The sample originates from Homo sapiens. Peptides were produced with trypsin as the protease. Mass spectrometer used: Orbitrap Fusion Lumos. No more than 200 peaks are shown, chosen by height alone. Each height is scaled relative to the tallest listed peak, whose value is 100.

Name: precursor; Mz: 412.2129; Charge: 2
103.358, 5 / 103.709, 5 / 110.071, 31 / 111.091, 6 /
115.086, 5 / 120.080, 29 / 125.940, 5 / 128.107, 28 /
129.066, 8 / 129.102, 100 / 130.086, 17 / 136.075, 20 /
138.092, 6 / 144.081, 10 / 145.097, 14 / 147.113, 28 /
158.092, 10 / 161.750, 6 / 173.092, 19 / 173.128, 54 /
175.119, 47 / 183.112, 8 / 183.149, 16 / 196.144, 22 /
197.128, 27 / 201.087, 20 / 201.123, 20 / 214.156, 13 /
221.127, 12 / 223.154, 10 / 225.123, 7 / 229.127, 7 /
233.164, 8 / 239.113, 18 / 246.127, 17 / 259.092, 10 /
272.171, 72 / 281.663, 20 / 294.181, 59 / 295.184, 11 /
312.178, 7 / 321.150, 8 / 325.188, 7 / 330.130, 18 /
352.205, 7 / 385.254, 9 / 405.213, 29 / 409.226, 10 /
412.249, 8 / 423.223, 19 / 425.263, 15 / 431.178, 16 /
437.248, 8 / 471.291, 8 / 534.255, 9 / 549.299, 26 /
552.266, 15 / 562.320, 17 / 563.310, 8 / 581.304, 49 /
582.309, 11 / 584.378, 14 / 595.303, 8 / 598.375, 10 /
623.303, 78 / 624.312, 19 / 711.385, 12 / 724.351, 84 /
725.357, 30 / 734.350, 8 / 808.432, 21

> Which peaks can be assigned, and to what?
147.113: y1 +K, 294.181: y2 +F, 423.223: y3 +E, 552.266: y4 +E, 623.303: y5 +A, 724.351: y6 +T, 201.123: b2 +VT, 129.102: y1-H2O, 130.086: y1-NH3, 405.213: y3-H2O, 534.255: y4-H2O, 183.112: b2-H2O, 173.128: a2, 330.130: internal AEE, 431.178: internal TAEE, 120.080: immonium F, 295.184: y2 13C, 624.312: y5 13C, 725.357: y6 13C

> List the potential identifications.
VTAEEFK
P(correct): 99%
Not ruled out: -

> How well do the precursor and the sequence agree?
The error is -1.3 ppm relative to the theoretical m/z of 412.2134.

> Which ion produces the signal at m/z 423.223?
It is y3 at m/z 423.223: the last 3 residues (EFK), charge 1+.

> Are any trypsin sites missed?
No missed cleavages.

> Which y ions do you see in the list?
y1, y2, y3, y4, y5 and y6.